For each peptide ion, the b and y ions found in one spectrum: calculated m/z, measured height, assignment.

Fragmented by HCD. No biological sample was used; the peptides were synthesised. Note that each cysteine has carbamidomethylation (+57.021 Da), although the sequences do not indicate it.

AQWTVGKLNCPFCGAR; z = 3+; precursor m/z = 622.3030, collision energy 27
175.119 <66> <y1>
200.103 <505> <b2>
303.178 <36> <y3>
354.168 <49> <y6++>
386.182 <40> <b3>
434.184 <27> <y7++>
463.208 <43> <y4>
487.230 <29> <b4>
579.790 <15> <b10++>
610.277 <25> <y5>
611.795 <39> <y10++>
640.305 <304> <y11++>
689.840 <291> <y12++>
707.329 <306> <y6>
740.363 <510> <y13++>
833.403 <999> <y14++>
867.360 <83> <y7>
981.403 <112> <y8>
998.542 <16> <b9>
1094.487 <122> <y9>
1158.572 <16> <b10>
1279.603 <39> <y11>
1378.672 <19> <y12>

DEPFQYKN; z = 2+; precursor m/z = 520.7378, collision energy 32
133.061 <235> <y1>
245.077 <335> <b2>
261.156 <168> <y2>
342.130 <22> <b3>
350.177 <16> <y5++>
398.703 <999> <y6++>
424.219 <188> <y3>
489.198 <6> <b4>
552.278 <172> <y4>
617.257 <8> <b5>
699.346 <250> <y5>
796.399 <530> <y6>

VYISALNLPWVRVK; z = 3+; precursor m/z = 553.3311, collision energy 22
147.113 <11> <y1>
263.139 <254> <b2>
376.223 <33> <b3>
392.745 <16> <y6++>
463.255 <12> <b4>
506.309 <15> <y8++>
562.851 <26> <y9++>
598.369 <57> <y10++>
641.885 <384> <y11++>
698.427 <999> <y12++>
779.959 <199> <y13++>
784.483 <33> <y6>